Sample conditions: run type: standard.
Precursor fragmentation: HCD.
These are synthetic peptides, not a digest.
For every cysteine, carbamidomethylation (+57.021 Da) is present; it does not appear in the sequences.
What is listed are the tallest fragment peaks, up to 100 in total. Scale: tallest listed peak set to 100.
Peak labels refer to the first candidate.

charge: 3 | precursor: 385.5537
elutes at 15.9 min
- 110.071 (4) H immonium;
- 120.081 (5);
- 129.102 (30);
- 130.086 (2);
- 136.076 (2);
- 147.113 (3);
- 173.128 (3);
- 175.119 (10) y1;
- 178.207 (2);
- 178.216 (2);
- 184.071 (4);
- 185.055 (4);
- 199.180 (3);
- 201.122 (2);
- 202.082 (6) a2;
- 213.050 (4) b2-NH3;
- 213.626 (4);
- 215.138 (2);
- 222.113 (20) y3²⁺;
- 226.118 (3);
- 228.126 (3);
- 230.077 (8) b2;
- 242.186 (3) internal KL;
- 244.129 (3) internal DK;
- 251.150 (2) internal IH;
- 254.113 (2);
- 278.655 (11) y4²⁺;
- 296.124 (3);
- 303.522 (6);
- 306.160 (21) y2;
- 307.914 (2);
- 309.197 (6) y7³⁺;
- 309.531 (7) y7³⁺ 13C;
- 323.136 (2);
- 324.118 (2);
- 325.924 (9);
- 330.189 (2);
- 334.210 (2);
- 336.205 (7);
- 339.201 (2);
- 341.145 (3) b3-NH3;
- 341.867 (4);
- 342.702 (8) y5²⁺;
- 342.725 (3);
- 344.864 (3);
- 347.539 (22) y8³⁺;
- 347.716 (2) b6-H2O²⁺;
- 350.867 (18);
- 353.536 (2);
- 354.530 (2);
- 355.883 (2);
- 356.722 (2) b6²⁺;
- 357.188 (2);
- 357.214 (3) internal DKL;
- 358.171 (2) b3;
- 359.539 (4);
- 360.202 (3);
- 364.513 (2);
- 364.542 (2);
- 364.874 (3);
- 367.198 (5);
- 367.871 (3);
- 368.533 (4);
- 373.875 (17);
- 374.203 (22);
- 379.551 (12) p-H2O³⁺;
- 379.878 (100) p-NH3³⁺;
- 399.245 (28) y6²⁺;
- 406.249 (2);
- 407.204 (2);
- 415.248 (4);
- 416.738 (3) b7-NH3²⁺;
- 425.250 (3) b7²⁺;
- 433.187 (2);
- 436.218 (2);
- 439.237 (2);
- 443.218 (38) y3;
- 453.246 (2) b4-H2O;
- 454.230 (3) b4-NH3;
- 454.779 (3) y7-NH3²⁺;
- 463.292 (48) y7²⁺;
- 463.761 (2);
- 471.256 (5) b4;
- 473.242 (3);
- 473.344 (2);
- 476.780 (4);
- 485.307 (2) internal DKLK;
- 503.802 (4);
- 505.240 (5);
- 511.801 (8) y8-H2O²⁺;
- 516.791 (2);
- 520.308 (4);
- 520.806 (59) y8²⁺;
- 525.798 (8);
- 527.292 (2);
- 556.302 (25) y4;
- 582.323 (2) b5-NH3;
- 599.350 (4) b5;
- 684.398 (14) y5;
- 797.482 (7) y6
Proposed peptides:
#1 NDKLKIHMR (confidence 0.99)
Mods: none | Molecular formula: C49H87N17O13S | Calculated monoisotopic mass: 1153.6390 Da | Mass error: +0.2 ppm | Precursor neutral mass: 1153.639 Da | Residues whose order the peaks leave open: none